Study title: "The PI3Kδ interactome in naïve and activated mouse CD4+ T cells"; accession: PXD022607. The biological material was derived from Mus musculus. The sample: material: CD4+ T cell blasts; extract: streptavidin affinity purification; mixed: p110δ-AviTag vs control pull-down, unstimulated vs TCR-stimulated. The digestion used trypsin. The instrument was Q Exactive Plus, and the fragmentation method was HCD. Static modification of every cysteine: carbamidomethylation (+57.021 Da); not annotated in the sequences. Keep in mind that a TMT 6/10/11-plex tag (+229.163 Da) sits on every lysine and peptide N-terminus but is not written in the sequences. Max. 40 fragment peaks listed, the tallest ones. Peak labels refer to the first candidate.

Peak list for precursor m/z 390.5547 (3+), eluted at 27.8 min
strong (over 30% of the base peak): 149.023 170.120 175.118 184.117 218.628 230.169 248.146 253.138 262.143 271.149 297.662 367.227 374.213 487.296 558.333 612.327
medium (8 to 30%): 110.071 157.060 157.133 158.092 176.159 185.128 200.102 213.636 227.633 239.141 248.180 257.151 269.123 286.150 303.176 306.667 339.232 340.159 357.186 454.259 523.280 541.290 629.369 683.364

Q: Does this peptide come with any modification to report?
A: No, there is none to report.

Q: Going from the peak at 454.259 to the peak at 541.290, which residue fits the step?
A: Gap of 87.031 observed, consistent with residue mass 87.032 for serine (S).

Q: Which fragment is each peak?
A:
imm. H	110.071
int. AL-CO	157.133
y1-NH3+	158.092
y1+	175.118
b1++	184.117
int. AL	185.128
int. AQ	200.102
b2-H2O++	218.628
b2++	227.633
tag ion	230.169
b3-H2O++	262.143
b3++	271.149
y2-NH3+	286.150
b4-H2O++	297.662
y2+	303.176
b4++	306.667
a1+	339.232
y3-NH3+	357.186
b1+	367.227
y3+	374.213
b2+	454.259
y4+	487.296
b3-H2O+	523.280
b3+	541.290
y5+	558.333
b4+	612.327
y6+	629.369
b5+	683.364

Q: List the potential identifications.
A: HSSAALAQR (confidence 0.99)

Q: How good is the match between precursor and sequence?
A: A theoretical m/z of 390.5578 puts the error at -7.9 ppm.

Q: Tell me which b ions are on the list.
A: b1, b2, b3, b4 and b5.